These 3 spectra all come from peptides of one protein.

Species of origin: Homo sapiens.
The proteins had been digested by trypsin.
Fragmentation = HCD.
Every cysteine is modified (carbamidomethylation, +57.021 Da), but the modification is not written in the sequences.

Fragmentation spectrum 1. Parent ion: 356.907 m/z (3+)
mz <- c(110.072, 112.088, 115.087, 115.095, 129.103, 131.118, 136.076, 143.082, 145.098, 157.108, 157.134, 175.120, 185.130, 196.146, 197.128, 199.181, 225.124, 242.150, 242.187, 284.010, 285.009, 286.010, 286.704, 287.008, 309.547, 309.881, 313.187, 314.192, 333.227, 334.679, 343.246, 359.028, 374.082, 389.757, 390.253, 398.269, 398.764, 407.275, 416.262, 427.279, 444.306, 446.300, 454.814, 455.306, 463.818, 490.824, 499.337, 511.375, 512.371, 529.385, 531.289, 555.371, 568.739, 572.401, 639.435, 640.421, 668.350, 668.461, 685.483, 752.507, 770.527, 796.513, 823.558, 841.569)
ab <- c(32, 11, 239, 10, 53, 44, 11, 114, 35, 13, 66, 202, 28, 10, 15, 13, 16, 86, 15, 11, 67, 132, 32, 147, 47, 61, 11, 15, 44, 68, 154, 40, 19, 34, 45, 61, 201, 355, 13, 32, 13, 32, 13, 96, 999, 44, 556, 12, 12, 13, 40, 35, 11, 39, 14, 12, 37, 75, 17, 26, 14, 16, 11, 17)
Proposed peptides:
1. AALQLKLRR | 0.99
Fragment annotation:
| m/z | ion |
|---|---|
| 112.09 | R-NH3 immonium |
| 115.09 | a2 |
| 143.08 | b2 |
| 157.11 | y1-H2O |
| 157.13 | int. AL-CO |
| 175.12 | y1 |
| 185.13 | int. AL |
| 242.15 | int. LQ |
| 242.19 | int. LK |
| 286.70 | y4^2+ |
| 309.55 | y7^3+ |
| 313.19 | int. ALQ |
| 314.19 | y2-NH3 |
| 333.23 | y8^3+ |
| 343.25 | y5^2+ |
| 398.76 | y6-NH3^2+ |
| 407.28 | y6^2+ |
| 427.28 | y3-NH3 |
| 444.31 | y3 |
| 455.31 | y7-NH3^2+ |
| 463.82 | y7^2+ |
| 490.82 | y8-NH3^2+ |
| 499.34 | y8^2+ |
| 511.38 | int. LKLR |
| 555.37 | y4-NH3 |
| 572.40 | y4 |
| 668.46 | y5-NH3 |
| 685.48 | y5 |
| 796.51 | y6-NH3 |

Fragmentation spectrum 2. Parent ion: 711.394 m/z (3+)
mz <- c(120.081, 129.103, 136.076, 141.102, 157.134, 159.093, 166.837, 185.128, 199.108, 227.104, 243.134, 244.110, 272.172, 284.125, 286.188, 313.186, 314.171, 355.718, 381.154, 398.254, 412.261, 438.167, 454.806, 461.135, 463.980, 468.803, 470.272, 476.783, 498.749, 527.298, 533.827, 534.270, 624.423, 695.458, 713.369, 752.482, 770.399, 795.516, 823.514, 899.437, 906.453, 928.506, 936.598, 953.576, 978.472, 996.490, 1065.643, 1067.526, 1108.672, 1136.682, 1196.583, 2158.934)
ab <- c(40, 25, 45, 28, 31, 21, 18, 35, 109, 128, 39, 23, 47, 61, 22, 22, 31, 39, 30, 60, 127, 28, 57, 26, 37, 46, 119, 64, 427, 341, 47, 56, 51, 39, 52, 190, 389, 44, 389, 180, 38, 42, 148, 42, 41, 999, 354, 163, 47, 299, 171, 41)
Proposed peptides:
1. LQRLLQALEAPEGWGPTPR | 0.99
Fragment annotation:
| m/z | ion |
|---|---|
| 157.13 | int. AL-CO |
| 159.09 | W immonium |
| 185.13 | int. AL |
| 199.11 | int. PT |
| 227.10 | int. PE |
| 243.13 | int. LE |
| 244.11 | int. GW |
| 272.17 | y2 |
| 284.13 | int. PEG |
| 313.19 | int. LQA |
| 314.17 | int. ALE |
| 398.25 | b3 |
| 412.26 | b7^2+ |
| 468.80 | b8^2+ |
| 470.27 | y4 |
| 498.75 | y9^2+ |
| 527.30 | y5 |
| 534.27 | y10^2+ |
| 624.42 | b5 |
| 713.37 | y6 |
| 752.48 | b6 |
| 770.40 | y7 |
| 795.52 | a7 |
| 823.51 | b7 |
| 899.44 | y8 |
| 936.60 | b8 |
| 978.47 | y9-H2O |
| 996.49 | y9 |
| 1065.64 | b9 |
| 1067.53 | y10 |
| 1136.68 | b10 |
| 1196.58 | y11 |

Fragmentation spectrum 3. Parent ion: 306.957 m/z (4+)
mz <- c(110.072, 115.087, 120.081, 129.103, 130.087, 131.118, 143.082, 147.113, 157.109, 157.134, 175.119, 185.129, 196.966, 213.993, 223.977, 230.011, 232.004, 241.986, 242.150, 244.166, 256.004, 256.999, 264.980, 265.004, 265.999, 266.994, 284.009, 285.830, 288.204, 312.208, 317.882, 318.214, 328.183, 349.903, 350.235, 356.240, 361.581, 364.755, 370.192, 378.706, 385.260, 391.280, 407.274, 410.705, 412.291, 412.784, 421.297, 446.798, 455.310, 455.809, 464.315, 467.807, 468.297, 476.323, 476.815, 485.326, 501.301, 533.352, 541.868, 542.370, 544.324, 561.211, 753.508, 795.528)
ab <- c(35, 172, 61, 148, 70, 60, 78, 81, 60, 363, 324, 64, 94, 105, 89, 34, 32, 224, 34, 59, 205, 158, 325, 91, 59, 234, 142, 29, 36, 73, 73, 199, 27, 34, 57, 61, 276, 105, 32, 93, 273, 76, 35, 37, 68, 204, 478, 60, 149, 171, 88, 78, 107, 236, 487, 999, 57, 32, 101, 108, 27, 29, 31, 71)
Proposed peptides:
1. AALQLKLRRR | 0.99
Fragment annotation:
| m/z | ion |
|---|---|
| 115.09 | a2 |
| 143.08 | b2 |
| 157.11 | y1-H2O |
| 157.13 | int. AL-CO |
| 175.12 | y1 |
| 185.13 | int. AL |
| 242.15 | int. LQ |
| 244.17 | y3^2+ |
| 356.24 | y5-NH3^2+ |
| 361.58 | y8^3+ |
| 364.76 | y5^2+ |
| 385.26 | y9^3+ |
| 412.78 | y6-NH3^2+ |
| 421.30 | y6^2+ |
| 476.82 | y7-NH3^2+ |
| 485.33 | y7^2+ |
| 533.35 | y8-NH3^2+ |
| 541.87 | y8^2+ |
| 542.37 | y8^2+ M+1 |

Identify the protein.
Tumor necrosis factor receptor superfamily member 6B (TNFRSF6B, O95407).

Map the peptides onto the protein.
LQRLLQALEAPEGWGPTPR (229-247), AALQLKLRR (251-259), AALQLKLRRR (251-260).

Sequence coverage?
Coverage by residue: 29 of 300 (10%).